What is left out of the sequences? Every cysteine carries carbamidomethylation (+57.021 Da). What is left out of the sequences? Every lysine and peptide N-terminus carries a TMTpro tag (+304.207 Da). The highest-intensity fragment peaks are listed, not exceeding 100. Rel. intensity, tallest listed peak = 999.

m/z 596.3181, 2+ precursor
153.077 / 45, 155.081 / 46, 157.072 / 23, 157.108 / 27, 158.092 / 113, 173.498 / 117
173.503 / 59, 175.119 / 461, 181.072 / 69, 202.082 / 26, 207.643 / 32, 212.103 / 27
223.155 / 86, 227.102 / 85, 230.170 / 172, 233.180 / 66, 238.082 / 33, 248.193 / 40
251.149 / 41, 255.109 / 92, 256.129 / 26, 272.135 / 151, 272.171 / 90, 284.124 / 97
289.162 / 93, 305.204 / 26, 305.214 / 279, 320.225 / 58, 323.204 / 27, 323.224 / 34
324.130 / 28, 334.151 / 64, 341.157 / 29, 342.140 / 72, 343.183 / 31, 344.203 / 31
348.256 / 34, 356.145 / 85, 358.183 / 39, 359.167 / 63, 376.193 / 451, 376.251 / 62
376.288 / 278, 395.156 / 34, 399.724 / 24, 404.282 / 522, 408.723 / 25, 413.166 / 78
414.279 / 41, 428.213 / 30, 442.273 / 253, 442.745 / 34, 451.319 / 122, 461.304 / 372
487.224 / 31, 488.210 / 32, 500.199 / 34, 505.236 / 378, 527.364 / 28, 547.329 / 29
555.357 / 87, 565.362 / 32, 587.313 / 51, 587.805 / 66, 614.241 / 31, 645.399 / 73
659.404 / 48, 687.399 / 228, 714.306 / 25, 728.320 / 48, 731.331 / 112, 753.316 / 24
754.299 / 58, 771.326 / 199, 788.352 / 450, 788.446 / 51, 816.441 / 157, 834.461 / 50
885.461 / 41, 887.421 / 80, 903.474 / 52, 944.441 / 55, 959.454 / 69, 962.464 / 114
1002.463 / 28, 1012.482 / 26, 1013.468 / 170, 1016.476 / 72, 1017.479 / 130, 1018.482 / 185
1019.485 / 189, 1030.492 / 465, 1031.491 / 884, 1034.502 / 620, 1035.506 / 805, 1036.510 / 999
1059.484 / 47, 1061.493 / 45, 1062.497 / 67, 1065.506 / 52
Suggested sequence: VGPEESNR (prob. 0.99)
Formula: C43[13C]7H83N13[15N]2O18; Theoretical neutral mass: 1190.6216 Da; Mass error: +0.0 ppm; Cleavages seen: 6 of 7; Precursor neutral mass: 1190.622 Da
Fragment matches: 175.119 [y1], 289.162 [y2], 376.193 [y3], 505.236 [y4], 731.331 [y6], 788.352 [y7], 404.282 [b1], 461.304 [b2], 687.399 [b4], 816.441 [b5], 903.474 [b6], 157.108 [y1-18], 158.092 [y1-17], 272.135 [y2-17], 358.183 [y3-18], 359.167 [y3-17], 487.224 [y4-18], 488.210 [y4-17], 714.306 [y6-17], 771.326 [y7-17], 885.461 [b6-18], 376.288 [a1], 659.404 [a4], 788.446 [a5], 587.313 [parent-18^2], 587.805 [parent-17^2], 284.124 [int GPE], 356.145 [int PEE], 413.166 [int GPEE], 305.214 [whole tag]

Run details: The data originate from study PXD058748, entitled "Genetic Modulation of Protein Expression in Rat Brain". This sample is of Rattus norvegicus origin. Recorded for this sample: material: whole brain. The peptides come from proteins digested with trypsin. These are HCD spectra acquired on Orbitrap Fusion.